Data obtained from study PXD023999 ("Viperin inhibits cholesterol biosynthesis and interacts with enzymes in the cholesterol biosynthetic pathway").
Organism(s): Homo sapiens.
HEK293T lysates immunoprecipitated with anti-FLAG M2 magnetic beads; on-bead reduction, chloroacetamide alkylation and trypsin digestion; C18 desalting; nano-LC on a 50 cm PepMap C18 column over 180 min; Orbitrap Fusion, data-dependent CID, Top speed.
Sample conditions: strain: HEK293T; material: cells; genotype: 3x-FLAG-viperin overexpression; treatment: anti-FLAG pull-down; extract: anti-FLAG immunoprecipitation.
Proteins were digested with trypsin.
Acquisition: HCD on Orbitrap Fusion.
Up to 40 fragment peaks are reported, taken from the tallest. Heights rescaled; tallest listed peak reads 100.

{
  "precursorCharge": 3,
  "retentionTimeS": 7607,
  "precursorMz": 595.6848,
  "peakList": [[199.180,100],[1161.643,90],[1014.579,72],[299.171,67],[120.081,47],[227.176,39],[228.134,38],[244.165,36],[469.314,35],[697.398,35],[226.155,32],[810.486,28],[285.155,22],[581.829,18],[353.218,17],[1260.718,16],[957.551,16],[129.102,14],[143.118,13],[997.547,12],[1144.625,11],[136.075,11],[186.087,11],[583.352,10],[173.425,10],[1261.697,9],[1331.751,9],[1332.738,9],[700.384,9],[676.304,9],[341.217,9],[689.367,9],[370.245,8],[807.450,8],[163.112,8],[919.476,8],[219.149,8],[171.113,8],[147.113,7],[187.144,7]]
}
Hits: {"IILNAVFGFINNPKPK": "99%"}
Modified residues: none | Elemental formula: C86H137N21O20 | Theoretical neutral mass: 1784.0349 Da | Intensity explained: 84% | Backbone bonds with an ion: 12 of 15 | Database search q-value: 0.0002 | Protein match: Torsin-1A (TOR1A, O14656) | Residues: 78-93 | Observed mass: 1784.033 Da
Annotation:
- imm(F), 120.081
- y1-H2O, 129.102
- int AV-CO, 143.118
- y1, 147.113
- int AV, 171.113
- int NA, 186.087
- a2, 199.180
- y2-H2O, 226.155
- b2, 227.176
- int LN, 228.134
- y2, 244.165
- int NAV, 285.155
- int LNA, 299.171
- int ILN, 341.217
- y4, 469.314
- y5, 583.352
- y6, 697.398
- y7, 810.486
- y8, 957.551
- y9-NH3, 997.547
- y9, 1014.579
- y10-NH3, 1144.625
- y10, 1161.643
- y11, 1260.718
- y12, 1331.751